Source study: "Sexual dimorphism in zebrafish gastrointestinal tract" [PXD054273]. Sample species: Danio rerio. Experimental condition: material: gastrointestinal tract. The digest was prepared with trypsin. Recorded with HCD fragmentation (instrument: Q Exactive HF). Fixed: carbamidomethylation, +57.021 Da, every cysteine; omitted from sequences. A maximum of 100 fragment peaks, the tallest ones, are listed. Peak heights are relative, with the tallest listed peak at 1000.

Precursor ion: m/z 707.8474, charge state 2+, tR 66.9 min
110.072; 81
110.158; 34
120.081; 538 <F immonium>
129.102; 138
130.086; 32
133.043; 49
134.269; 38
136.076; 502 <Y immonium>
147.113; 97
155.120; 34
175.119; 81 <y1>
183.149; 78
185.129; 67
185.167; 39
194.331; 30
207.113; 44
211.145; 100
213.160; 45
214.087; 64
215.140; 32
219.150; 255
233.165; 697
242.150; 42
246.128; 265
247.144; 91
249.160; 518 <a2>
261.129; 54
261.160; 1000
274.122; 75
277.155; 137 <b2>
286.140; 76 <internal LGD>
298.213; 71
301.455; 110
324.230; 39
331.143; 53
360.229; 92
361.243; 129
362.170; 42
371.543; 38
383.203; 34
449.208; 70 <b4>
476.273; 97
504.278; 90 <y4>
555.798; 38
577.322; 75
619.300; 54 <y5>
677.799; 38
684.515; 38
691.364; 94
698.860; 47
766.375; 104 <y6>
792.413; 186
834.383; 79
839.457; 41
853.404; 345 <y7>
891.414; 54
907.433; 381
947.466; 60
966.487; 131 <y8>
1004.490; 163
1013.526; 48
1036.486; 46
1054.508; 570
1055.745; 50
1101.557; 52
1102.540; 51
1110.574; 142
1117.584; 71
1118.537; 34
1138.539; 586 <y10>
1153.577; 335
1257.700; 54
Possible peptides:
  YLGDISFDESIR, very high
PTMs: none | Elemental formula: C63H95N15O22 | Calculated mass: 1413.6776 Da | Explained intensity: 32% | Bond coverage: 7 of 11 | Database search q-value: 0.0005 | Protein's organism: Danio rerio | Measured neutral mass: 1413.680 Da | Order taken from the database: Y1-L2, G3-D4, E9-I11